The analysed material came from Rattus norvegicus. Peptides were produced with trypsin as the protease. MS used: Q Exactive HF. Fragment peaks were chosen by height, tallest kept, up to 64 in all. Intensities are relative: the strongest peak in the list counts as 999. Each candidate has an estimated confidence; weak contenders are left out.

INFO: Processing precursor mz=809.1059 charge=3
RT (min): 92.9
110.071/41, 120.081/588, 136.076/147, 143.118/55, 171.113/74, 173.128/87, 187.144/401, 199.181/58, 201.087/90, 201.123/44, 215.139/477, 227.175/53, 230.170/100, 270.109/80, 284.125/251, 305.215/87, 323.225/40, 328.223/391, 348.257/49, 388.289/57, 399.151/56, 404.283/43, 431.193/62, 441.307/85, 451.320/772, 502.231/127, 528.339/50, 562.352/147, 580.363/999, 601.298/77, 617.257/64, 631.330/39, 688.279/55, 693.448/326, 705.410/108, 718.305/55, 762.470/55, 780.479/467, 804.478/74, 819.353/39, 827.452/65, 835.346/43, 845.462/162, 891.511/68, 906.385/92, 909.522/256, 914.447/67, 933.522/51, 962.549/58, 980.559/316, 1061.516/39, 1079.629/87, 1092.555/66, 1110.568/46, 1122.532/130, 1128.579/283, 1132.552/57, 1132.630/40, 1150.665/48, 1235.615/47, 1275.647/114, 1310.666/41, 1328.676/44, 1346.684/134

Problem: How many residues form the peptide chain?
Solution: Residues: 20.

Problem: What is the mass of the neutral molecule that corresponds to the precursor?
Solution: Evaluating 3 × (m/z − 1.00728) gives 2424.296 Da.

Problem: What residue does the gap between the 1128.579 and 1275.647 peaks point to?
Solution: The difference is 147.068, which corresponds to phenylalanine (F), residue mass 147.068.

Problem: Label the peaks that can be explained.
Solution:
120.08	imm(F)
143.12	int(AV-CO)
171.11	int(AV)
173.13	int(LS-CO)
187.14	a2
199.18	int(IL-CO)
201.09	int(AE)
201.12	int(LS)
215.14	b2
227.18	int(IL)
284.13	int(DPA)
305.22	cleaved tag
328.22	b3
399.15	int(DPAD)
431.19	int(PADF)
441.31	b4
451.32	y1
502.23	int(PADFA)
528.34	b5
562.35	y2-H2O
580.36	y2
601.30	int(PADFAV)
693.45	y3
762.47	y4-H2O
780.48	y4
827.45	b8-H2O
845.46	b8
891.51	y5-H2O
909.52	y5
962.55	y6-H2O
980.56	y6
1079.63	y7
1110.57	b11-H2O
1128.58	b11
1150.67	y8
1275.65	b12
1328.68	b13-H2O
1346.68	b13

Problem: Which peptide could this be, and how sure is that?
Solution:
1) TILLSTTDPADFAVAESLEK(+304.21) (confidence 99%)

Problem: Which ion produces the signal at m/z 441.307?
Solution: m/z: 441.307 | Ion: b4 | Description: the first 4 residues (TILL), charge 1+

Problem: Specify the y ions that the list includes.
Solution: y1, y2, y3, y4, y5, y6, y7 and y8.

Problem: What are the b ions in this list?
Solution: b2, b3, b4, b5, b8, b11, b12 and b13.

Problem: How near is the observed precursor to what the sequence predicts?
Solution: The error is -0.1 ppm, given a calculated m/z of 809.1060.